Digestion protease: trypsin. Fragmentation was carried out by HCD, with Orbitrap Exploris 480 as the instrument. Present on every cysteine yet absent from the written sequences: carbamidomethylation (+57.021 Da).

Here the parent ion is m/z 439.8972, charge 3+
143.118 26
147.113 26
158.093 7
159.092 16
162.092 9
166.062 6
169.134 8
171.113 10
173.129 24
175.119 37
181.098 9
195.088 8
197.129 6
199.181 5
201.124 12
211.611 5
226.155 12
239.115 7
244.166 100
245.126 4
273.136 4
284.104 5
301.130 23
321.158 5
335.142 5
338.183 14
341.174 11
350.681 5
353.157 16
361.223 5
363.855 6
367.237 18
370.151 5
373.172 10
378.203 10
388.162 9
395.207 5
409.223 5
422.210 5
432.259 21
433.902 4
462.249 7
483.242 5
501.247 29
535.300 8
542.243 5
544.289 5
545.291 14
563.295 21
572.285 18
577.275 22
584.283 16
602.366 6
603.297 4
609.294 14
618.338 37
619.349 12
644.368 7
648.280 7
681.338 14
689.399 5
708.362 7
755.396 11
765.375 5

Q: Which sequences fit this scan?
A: HGGTPLHWAVSR
Assignment confidence: 0.99

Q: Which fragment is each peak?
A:
- 158.093: y(1)-NH3
- 159.092: W immonium
- 175.119: y(1)
- 195.088: b(2)
- 245.126: y(2)-NH3
- 350.681: b(7)++
- 353.157: b(4)
- 361.223: y(3)
- 378.203: y(6)++
- 432.259: y(4)
- 535.300: a(6)
- 563.295: b(6)
- 572.285: b(11)++
- 618.338: y(5)
- 755.396: y(6)

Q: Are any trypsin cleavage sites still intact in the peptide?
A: There are none.

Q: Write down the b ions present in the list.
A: b2, b4, b6, b7 and b11.

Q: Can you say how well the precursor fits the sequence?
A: Theoretical m/z = 439.8985, thus error = -3.1 ppm.